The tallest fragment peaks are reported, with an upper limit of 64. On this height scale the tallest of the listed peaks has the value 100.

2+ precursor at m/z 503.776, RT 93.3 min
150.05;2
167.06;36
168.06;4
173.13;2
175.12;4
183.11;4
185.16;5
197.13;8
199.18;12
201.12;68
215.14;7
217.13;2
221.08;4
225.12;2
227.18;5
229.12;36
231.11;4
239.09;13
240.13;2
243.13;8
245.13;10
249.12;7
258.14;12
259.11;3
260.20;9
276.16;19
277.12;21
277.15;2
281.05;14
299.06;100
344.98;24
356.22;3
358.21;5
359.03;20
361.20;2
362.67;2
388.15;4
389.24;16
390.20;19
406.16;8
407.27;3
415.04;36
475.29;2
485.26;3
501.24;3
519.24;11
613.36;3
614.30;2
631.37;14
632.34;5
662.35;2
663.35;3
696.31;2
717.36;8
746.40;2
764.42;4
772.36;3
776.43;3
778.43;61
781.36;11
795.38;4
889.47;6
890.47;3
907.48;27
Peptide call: VEFELIEK
Match confidence: high
Modified residues: none
Monoisotopic mass: 1005.5383 Da
Intensity explained: 41%
Bond coverage: 5 of 7
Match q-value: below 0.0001
Species: Aquifex aeolicus
Precursor neutral mass: 1005.537 Da
Fragment ions: 201.12 = a2; 229.12 = b2; 258.14 = y2-H2O; 276.16 = y2; 356.22 = int(ELI); 388.15 = int(EFE-H2O); 389.24 = y3; 390.20 = int(FEL); 406.16 = int(EFE); 485.26 = int(ELIE); 519.24 = int(EFEL); 613.36 = y5-H2O; 631.37 = y5; 778.43 = y6; 889.47 = y7-H2O; 907.48 = y7

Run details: The sample comes from Aquifex aeolicus. Sample conditions: strain: VF5; material: cells; medium: SME mineral medium with thiosulfate under H2/CO2; time: late exponential phase; extract: total protein extract (5% SDS), S-Trap digestion. Proteins were proteolysed with trypsin. How were the spectra acquired? On Q Exactive, using HCD.